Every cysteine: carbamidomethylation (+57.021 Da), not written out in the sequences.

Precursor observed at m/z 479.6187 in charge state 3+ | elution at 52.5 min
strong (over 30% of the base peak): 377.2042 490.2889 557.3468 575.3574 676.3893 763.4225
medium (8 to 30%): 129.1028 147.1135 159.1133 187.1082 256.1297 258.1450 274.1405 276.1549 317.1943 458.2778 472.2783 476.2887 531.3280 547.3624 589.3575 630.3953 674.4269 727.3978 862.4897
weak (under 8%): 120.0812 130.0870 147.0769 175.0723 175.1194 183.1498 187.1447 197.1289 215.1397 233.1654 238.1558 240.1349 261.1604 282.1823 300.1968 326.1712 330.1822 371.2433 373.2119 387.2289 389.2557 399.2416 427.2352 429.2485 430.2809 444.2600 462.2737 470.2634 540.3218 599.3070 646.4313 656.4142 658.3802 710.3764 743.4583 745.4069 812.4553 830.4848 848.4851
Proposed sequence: KFLSVVSSVLTEK
Match confidence: firm, 99%
Elemental formula: C66H113N15O20
Explained intensity: 84%
Bonds covered: 10 of 12
Source protein: Hemoglobin subunit zeta (HBZ, P02008)
Taxon: Homo sapiens
Fragment annotation:
147.1135,y1
276.1549,y2
377.2042,y3
490.2889,y4
589.3575,y5
676.3893,y6
763.4225,y7
862.4897,y8
389.2557,b3
476.2887,b4
575.3574,b5
674.4269,b6
848.4851,b8
129.1028,y1-18
130.0870,y1-17
258.1450,y2-18
472.2783,y4-18
658.3802,y6-18
330.1822,y6-17^2
745.4069,y7-18
373.2119,y7-18^2
371.2433,b3-18
458.2778,b4-18
557.3468,b5-18
656.4142,b6-18
830.4848,b8-18
547.3624,a5
646.4313,a6
147.0769,int SS-28
159.1133,int SV-28
175.0723,int SS
187.1082,int SV
187.1447,int LT-28
197.1289,int LT-18
215.1397,int LT
233.1654,int FL-28
256.1297,int VSS-18
261.1604,int FL
274.1405,int VSS
120.0812,Imm-F

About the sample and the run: The sample comes from Homo sapiens. Fragmentation | HCD.